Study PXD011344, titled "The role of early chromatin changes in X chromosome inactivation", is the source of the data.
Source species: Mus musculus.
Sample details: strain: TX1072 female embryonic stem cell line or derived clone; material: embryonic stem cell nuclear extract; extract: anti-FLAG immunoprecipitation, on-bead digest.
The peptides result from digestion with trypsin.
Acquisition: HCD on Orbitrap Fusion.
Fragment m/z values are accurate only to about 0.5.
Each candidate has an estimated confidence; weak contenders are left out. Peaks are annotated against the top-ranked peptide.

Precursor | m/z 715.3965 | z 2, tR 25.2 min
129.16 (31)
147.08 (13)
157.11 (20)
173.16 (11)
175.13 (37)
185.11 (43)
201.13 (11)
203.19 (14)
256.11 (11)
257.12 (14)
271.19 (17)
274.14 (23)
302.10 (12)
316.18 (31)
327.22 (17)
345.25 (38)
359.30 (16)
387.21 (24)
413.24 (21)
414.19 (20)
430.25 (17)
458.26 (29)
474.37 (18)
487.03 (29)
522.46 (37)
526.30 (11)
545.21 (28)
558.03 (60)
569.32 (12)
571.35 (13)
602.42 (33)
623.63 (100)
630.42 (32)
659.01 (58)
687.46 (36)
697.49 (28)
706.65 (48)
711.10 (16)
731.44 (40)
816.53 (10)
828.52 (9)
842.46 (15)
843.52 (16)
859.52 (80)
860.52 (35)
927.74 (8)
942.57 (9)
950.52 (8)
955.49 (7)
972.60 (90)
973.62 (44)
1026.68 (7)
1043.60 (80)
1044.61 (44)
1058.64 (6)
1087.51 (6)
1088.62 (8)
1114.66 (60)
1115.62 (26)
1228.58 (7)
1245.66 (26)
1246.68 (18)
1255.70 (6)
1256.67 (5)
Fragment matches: 157.11 = a2 or y1-H2O, 175.13 = y1, 185.11 = b2, 256.11 = y2-H2O, 257.12 = y2-NH3, 274.14 = y2, 316.18 = b3, 327.22 = y3-H2O, 345.25 = y3, 359.30 = a4, 387.21 = b4, 430.25 = a5 or y7^2, 458.26 = b5, 474.37 = y4, 487.03 = y8^2, 522.46 = y9^2, 558.03 = y10^2, 571.35 = b6, 602.42 = y5, 623.63 = y11^2, 659.01 = y12^2, 706.65 = precursor-H2O^2, 731.44 = y6, 828.52 = b8, 842.46 = y7-NH3, 859.52 = y7, 860.52 = y7 isotope, 955.49 = y8-NH3, 972.60 = y8, 973.62 = y8 isotope, 1026.68 = y9-NH3, 1043.60 = y9, 1044.61 = y9 isotope, 1114.66 = y10, 1115.62 = y10 isotope, 1228.58 = y11-NH3, 1245.66 = y11, 1246.68 = y11 isotope, 1255.70 = b12, 1256.67 = b12 isotope
Shortlist:
* LAMAALQEKEAVR (prob. 99%)
Mods: none
Calculated mass: 1428.7759 Da
Intensity explained: 77%
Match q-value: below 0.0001
Neutral mass: 1428.778 Da
Order not shown by the fragments: none